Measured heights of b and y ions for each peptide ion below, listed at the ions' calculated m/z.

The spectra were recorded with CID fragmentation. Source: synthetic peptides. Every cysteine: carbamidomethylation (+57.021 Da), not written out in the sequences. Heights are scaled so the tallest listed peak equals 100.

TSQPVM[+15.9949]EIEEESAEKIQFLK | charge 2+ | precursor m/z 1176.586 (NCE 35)
- 407.265/5 "y3+"
- 414.198/4 "b4+"
- 513.267/2 "b5+"
- 535.324/16 "y4+"
- 648.408/12 "y5+"
- 660.302/2 "b6+"
- 661.354/4 "y11++"
- 776.503/16 "y6+"
- 782.417/4 "y13++"
- 789.345/8 "b7+"
- 846.938/3 "y14++"
- 852.885/3 "b15++"
- 902.429/11 "b8+"
- 905.545/16 "y7+"
- 969.990/8 "y16++"
- 973.457/16 "b17++"
- 976.583/7 "y8+"
- 1018.516/100 "y17++"
- 1031.471/9 "b9+"
- 1063.615/31 "y9+"
- 1082.546/18 "y18++"
- 1103.533/30 "b19++"
- 1126.062/13 "y19++"
- 1160.514/16 "b10+"
- 1192.657/10 "y10+"
- 1289.557/9 "b11+"
- 1321.700/25 "y11+"
- 1376.589/4 "b12+"
- 1450.742/45 "y12+"
- 1563.826/19 "y13+"
- 1576.668/9 "b14+"
- 1692.869/17 "y14+"
- 1817.847/7 "b16+"
- 1839.904/10 "y15+"
- 1938.973/3 "y16+"
- 1945.906/5 "b17+"

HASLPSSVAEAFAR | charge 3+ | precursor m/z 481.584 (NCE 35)
- 148.571/1 "b3++"
- 175.119/5 "y1+"
- 197.116/1 "y3++"
- 205.113/1 "b4++"
- 209.103/1 "b2+"
- 232.634/1 "y4++"
- 246.156/12 "y2+"
- 253.640/1 "b5++"
- 296.135/1 "b3+"
- 297.156/3 "y5++"
- 332.674/16 "y6++"
- 340.672/2 "b7++"
- 382.208/18 "y7++"
- 390.206/52 "b8++"
- 393.224/49 "y3+"
- 409.219/5 "b4+"
- 425.725/100 "y8++"
- 464.262/38 "y4+"
- 469.241/1 "y9++"
- 490.246/21 "b10++"
- 506.272/1 "b5+"
- 525.764/79 "b11++"
- 574.309/1 "y11++"
- 593.304/61 "y5+"
- 599.299/16 "b12++"
- 617.825/1 "y12++"
- 634.817/19 "b13++"
- 653.344/1 "y13++"
- 664.341/52 "y6+"
- 680.336/11 "b7+"
- 763.410/2 "y7+"
- 779.405/16 "b8+"
- 850.442/4 "y8+"
- 937.474/1 "y9+"
- 979.484/1 "b10+"
- 1050.521/1 "b11+"

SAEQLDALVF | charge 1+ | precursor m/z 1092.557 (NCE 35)
- 378.239/1 "y3+"
- 416.178/1 "b4+"
- 449.276/1 "y4+"
- 529.262/1 "b5+"
- 564.303/1 "y5+"
- 644.289/3 "b6+"
- 677.387/1 "y6+"
- 715.326/6 "b7+"
- 805.445/1 "y7+"
- 828.410/40 "b8+"
- 927.478/100 "b9+"
- 934.488/1 "y8+"
- 1005.525/1 "y9+"

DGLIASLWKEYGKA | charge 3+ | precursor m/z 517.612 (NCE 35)
- 173.056/3 "b2+"
- 218.150/1 "y2+"
- 219.621/1 "y4++"
- 275.171/2 "y3+"
- 284.142/1 "y5++"
- 286.140/16 "b3+"
- 348.190/6 "y6++"
- 399.224/11 "b4+"
- 438.235/6 "y4+"
- 441.229/8 "y7++"
- 470.261/5 "b5+"
- 492.779/3 "b9++"
- 497.771/5 "y8++"
- 541.287/21 "y9++"
- 557.293/3 "b6+"
- 557.301/3 "b10++"
- 567.277/10 "y5+"
- 576.806/94 "y10++"
- 633.348/100 "y11++"
- 638.832/1 "b11++"
- 667.343/1 "b12++"
- 670.377/1 "b7+"
- 689.890/30 "y12++"
- 695.372/1 "y6+"
- 718.401/10 "y13++"
- 731.390/4 "b13++"
- 856.456/2 "b8+"
- 881.452/1 "y7+"
- 984.551/1 "b9+"
- 994.536/1 "y8+"
- 1081.568/1 "y9+"
- 1113.594/1 "b10+"
- 1276.657/1 "b11+"
- 1333.679/1 "b12+"

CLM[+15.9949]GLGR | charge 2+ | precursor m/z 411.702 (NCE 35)
- 175.119/3 "y1+"
- 232.140/23 "y2+"
- 274.122/24 "b2+"
- 275.144/6 "y5++"
- 331.686/3 "y6++"
- 345.224/4 "y3+"
- 402.246/100 "y4+"
- 421.157/11 "b3+"
- 478.179/2 "b4+"
- 549.281/68 "y5+"
- 591.263/6 "b5+"
- 648.284/1 "b6+"
- 662.365/2 "y6+"

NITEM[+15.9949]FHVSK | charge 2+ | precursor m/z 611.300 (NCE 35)
- 228.134/12 "b2+"
- 234.145/9 "y2+"
- 309.174/1 "y5++"
- 329.182/4 "b3+"
- 333.213/8 "y3+"
- 445.197/1 "b7++"
- 447.213/1 "y7++"
- 458.225/2 "b4+"
- 470.272/11 "y4+"
- 494.731/1 "b8++"
- 497.737/48 "y8++"
- 538.247/1 "b9++"
- 554.279/13 "y9++"
- 605.260/1 "b5+"
- 617.341/4 "y5+"
- 752.328/5 "b6+"
- 764.376/11 "y6+"
- 889.387/13 "b7+"
- 893.419/19 "y7+"
- 988.456/23 "b8+"
- 994.466/100 "y8+"
- 1075.488/5 "b9+"
- 1107.550/1 "y9+"

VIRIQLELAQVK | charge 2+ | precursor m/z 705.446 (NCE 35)
- 213.160/2 "b2+"
- 246.181/15 "y2+"
- 344.205/2 "y6++"
- 362.247/2 "b6++"
- 369.261/15 "b3+"
- 374.240/9 "y3+"
- 426.769/14 "b7++"
- 445.277/20 "y4+"
- 464.777/2 "y8++"
- 482.345/6 "b4+"
- 483.311/31 "b8++"
- 518.829/43 "b9++"
- 521.319/4 "y9++"
- 558.361/44 "y5+"
- 582.859/25 "b10++"
- 599.369/8 "y10++"
- 610.404/24 "b5+"
- 632.393/20 "b11++"
- 655.911/6 "y11++"
- 687.404/65 "y6+"
- 723.488/21 "b6+"
- 800.488/13 "y7+"
- 852.530/81 "b7+"
- 928.546/9 "y8+"
- 965.614/53 "b8+"
- 1036.651/62 "b9+"
- 1041.630/16 "y9+"
- 1164.710/100 "b10+"
- 1197.731/1 "y10+"
- 1263.778/60 "b11+"
- 1310.815/1 "y11+"

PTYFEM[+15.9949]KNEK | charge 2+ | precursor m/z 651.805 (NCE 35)
- 199.108/8 "b2+"
- 276.155/6 "y2+"
- 333.168/1 "y5++"
- 362.171/12 "b3+"
- 390.198/21 "y3+"
- 397.689/1 "y6++"
- 457.210/1 "b7++"
- 471.223/7 "y7++"
- 509.239/9 "b4+"
- 514.231/3 "b8++"
- 518.293/12 "y4+"
- 552.755/100 "y8++"
- 578.753/15 "b9++"
- 603.279/74 "y9++"
- 638.282/22 "b5+"
- 665.329/28 "y5+"
- 785.317/7 "b6+"
- 794.371/35 "y6+"
- 913.412/20 "b7+"
- 941.440/55 "y7+"
- 1027.455/8 "b8+"
- 1104.503/49 "y8+"
- 1156.498/29 "b9+"
- 1205.551/9 "y9+"